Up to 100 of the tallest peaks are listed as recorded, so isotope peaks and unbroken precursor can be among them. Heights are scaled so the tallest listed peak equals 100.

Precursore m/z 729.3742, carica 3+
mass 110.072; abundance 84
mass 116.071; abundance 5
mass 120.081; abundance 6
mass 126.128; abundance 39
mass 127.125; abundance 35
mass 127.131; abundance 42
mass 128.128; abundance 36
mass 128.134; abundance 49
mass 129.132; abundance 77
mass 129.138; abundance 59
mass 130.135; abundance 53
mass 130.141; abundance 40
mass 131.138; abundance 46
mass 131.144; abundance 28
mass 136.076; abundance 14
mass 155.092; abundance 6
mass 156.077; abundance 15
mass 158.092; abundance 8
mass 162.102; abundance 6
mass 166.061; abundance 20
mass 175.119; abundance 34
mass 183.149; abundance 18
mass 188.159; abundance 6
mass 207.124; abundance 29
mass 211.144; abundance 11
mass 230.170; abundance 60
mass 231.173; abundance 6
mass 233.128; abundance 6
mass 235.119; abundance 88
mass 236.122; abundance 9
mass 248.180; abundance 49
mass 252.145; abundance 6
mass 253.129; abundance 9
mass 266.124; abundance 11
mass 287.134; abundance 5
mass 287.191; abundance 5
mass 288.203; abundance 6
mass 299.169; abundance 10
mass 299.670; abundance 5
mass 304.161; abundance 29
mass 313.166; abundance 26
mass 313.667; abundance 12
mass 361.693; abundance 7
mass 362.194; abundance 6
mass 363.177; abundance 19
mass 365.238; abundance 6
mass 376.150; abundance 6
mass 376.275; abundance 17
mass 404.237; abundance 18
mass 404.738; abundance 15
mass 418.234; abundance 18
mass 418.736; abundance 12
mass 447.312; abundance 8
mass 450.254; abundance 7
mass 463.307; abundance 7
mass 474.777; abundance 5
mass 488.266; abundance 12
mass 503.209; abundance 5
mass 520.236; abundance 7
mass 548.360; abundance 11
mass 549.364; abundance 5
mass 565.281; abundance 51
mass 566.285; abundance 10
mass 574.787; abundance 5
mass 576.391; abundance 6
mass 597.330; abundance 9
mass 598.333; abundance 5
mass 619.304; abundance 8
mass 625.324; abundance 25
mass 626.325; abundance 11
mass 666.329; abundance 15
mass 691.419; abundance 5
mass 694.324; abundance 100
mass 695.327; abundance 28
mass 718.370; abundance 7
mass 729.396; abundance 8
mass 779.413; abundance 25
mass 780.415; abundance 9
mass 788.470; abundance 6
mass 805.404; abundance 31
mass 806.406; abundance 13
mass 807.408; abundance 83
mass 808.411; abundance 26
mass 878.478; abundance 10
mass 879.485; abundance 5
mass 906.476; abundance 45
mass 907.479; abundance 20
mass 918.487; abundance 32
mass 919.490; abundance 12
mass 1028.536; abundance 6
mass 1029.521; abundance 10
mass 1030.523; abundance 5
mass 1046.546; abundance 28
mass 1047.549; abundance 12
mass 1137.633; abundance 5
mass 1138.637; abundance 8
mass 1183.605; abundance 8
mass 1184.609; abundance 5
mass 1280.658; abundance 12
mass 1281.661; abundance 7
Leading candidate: (+229.16)-GYDELVPHQISVVSEER
Confidence: high
Not ruled out: none close
Chemical formula: C93[13C]4H153N24[15N]O32; Theoretical neutral mass: 2185.1218 Da; Precursor error: -9.6 ppm; Intensity explained: 77%; Cleavages seen: 15 of 16; Species: Equus caballus
Interpreted peaks: 110.07 H immonium, 126.13 reporter, 127.13 reporter, 127.13 reporter, 128.13 reporter, 128.13 reporter, 129.13 reporter, 129.14 reporter, 130.14 reporter, 130.14 reporter, 131.14 reporter, 131.14 reporter, 136.08 Y immonium, 158.09 y(1)-NH3, 175.12 y(1), 207.12 internal-PH-CO, 230.17 tag ion, 231.17 tag ion isotope, 235.12 internal-PH, 236.12 internal-PH isotope, 266.12 internal-HQ, 287.13 y(2)-NH3, 287.19 b(1), 304.16 y(2), 363.18 internal-PHQ, 450.25 b(2), 503.21 y(4)-NH3, 520.24 y(4), 565.28 b(3), 566.29 b(3) isotope, 619.30 y(5), 666.33 a(4), 694.32 b(4), 695.33 b(4) isotope, 718.37 y(6), 779.41 a(5), 780.42 a(5) isotope, 805.40 y(7), 806.41 y(7) isotope, 807.41 b(5), 808.41 b(5) isotope, 878.48 a(6), 879.49 a(6) isotope, 906.48 b(6), 907.48 b(6) isotope, 918.49 y(8), 919.49 y(8) isotope, 1028.54 y(9)-H2O, 1029.52 y(9)-NH3, 1030.52 y(9)-NH3 isotope, 1046.55 y(9), 1047.55 y(9) isotope, 1183.61 y(10), 1184.61 y(10) isotope, 1280.66 y(11), 1281.66 y(11) isotope

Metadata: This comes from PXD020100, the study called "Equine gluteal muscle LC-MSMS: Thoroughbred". The sample comes from Equus caballus. Conditions of this sample: strain: Thoroughbred; material: gluteus medius muscle; mixed groups: 5 RER-susceptible and 5 control horses in one TMT11 multiplex. Protein cleavage by trypsin. Which instrument? Q Exactive HF.